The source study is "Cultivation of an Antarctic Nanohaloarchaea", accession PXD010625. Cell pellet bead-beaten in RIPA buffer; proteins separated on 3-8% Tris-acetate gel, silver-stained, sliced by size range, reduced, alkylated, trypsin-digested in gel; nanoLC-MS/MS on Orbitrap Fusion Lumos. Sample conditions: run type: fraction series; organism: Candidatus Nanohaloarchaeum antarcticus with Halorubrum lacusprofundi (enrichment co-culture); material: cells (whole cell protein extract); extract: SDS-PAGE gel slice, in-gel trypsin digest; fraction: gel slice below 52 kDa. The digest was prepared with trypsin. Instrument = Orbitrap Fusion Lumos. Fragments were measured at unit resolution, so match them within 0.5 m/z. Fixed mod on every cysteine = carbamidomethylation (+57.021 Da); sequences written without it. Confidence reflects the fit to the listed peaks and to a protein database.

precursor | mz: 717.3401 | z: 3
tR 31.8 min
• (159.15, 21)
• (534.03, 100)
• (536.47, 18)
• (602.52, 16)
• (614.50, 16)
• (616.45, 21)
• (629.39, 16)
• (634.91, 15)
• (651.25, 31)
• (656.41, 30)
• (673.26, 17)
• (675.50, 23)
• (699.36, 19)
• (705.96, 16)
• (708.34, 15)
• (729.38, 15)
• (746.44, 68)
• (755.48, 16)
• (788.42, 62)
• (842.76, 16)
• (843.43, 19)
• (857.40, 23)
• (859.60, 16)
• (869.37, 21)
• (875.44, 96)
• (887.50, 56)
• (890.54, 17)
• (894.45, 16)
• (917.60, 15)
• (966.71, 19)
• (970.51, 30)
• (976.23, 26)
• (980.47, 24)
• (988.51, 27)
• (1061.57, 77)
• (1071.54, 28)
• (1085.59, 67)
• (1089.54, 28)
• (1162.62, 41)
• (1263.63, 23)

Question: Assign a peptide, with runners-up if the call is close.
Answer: AAEKTGDDVTTWEANEWVK, 99%

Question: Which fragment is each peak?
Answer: 875.44 y7, 1061.57 y8, 746.44 y6, 788.42 b8, 887.50 b9, 1162.62 y9, 970.51 b10-H2O, 656.41 b7-NH3, 1071.54 b11-H2O, 1089.54 b11, 988.51 b10, 857.40 y7-H2O, 675.50 y5, 1263.63 y10, 159.15 W immonium, 536.47 b11-H2O(2+), 629.39 b12-H2O(2+), 729.38 y6-NH3 or b14-H2O(2+)